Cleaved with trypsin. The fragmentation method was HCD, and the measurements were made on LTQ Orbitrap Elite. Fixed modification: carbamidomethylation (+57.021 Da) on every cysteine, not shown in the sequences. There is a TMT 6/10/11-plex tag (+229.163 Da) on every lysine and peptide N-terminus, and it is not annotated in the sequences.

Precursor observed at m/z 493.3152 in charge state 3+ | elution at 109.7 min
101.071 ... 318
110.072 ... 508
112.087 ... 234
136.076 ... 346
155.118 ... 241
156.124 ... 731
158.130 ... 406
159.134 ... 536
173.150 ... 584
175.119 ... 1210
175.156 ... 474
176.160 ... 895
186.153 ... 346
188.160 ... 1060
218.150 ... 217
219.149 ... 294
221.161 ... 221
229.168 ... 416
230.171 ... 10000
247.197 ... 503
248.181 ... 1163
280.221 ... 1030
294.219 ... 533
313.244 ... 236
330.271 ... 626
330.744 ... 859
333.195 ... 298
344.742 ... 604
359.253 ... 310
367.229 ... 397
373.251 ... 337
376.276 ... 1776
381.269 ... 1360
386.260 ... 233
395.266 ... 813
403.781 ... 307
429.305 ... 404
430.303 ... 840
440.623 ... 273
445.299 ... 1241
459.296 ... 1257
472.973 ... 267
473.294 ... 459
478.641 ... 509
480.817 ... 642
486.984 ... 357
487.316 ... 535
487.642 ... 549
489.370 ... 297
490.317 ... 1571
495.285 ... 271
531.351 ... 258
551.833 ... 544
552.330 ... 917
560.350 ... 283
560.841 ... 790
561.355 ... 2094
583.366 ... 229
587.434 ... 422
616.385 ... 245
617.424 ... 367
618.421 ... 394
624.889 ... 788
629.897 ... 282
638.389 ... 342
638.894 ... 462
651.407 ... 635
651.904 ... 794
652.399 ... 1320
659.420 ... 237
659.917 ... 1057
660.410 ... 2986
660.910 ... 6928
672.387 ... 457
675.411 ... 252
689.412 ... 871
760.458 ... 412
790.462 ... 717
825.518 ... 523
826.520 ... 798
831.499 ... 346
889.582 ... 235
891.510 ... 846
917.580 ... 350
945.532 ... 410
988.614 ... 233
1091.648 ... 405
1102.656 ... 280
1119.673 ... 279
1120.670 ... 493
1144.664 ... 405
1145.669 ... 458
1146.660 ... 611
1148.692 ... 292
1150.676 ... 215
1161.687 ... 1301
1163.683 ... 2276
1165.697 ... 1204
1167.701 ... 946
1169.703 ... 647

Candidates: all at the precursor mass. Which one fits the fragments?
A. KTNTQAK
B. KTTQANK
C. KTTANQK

Pick B, KTTQANK. Matched b and y ions stand at 8 for A, 15 for B and 10 for C.

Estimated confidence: 99%
Ions assigned: whole tag at 230.171 | y3+ at 561.355 | y1+ at 376.276 | y2+ at 490.317 | b4++ at 459.296 | y4+ at 689.412 | y6+ at 891.510 | b3++ at 395.266 | y5+ at 790.462 | b2++ at 344.742 | precursor-NH3+++ at 487.642 | b6++ at 551.833 | precursor-H2O+++ at 487.316 | b1++ at 294.219 | y2-NH3+ at 473.294 | y4-NH3+ at 672.387 | b1+ at 587.434 | b4+ at 917.580 | immonium Q at 101.071 | y1-NH3+ at 359.253 | b6+ at 1102.656 | a4+ at 889.582 | b3-H2O++ at 386.260 | b5+ at 988.614